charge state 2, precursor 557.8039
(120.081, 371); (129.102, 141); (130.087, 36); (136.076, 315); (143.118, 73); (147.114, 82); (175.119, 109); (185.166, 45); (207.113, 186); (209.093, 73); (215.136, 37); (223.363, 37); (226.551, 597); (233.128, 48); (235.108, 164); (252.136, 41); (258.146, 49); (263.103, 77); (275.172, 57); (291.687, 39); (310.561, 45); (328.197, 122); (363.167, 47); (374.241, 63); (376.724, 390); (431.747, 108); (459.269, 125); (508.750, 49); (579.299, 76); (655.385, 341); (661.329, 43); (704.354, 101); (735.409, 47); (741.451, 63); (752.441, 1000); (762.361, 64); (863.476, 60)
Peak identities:
- 175.119: y1
- 459.269: y4
- 655.385: y6
- 328.197: y6²⁺
- 752.441: y7
- 376.724: y7²⁺
- 235.108: b2
- 363.167: b3
- 735.409: y7-NH3
- 863.476: y8-NH3
- 207.113: a2
- 136.076: immonium Y
Assignment: YAQPPVGNLR
How sure: 0.99
Mods: none
Molecular formula: C50H79N15O14
Mass error: +0.1 ppm
Cleavages seen: 5 of 9
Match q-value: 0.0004
Protein match: Carboxylic ester hydrolase (FOMPIDRAFT_1156199, S8EJQ6)
Order not fixed by the main ion series: Y1-A2, P5-V6, G7-L9

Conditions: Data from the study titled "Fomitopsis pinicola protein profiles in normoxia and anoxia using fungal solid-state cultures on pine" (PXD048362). The specimen is from Fomitopsis pinicola. Digestion of the proteins employed trypsin. Spectra were acquired on Orbitrap Exploris 480.